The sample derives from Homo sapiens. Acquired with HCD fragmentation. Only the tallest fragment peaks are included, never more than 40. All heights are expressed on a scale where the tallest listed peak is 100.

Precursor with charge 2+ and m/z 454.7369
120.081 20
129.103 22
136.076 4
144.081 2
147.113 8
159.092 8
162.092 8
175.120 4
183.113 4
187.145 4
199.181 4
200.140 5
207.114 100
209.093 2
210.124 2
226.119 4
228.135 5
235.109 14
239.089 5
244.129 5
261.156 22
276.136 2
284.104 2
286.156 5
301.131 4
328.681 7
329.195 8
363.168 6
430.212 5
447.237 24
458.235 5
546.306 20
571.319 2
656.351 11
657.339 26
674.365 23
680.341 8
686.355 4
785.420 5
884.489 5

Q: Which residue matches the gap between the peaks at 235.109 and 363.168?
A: The observed gap, 128.059, agrees with the residue mass of glutamine (Q), 128.059.

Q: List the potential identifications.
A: SFQVWNK
Probability correct: 99%

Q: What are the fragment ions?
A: 120.081 is imm. F, 129.103 is y1-H2O, 147.113 is y1, 159.092 is imm. W, 200.140 is internal-QV-CO, 207.114 is a2, 228.135 is internal-QV, 235.109 is b2, 244.129 is y2-NH3, 261.156 is y2, 276.136 is internal-FQ, 286.156 is internal-VW, 301.131 is internal-WN, 363.168 is b3, 430.212 is y3-NH3, 447.237 is y3, 546.306 is y4, 657.339 is y5-NH3, 674.365 is y5

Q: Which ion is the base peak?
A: Identity of m/z 207.114: a2 - the first 2 residues (SF), charge 1+, minus CO.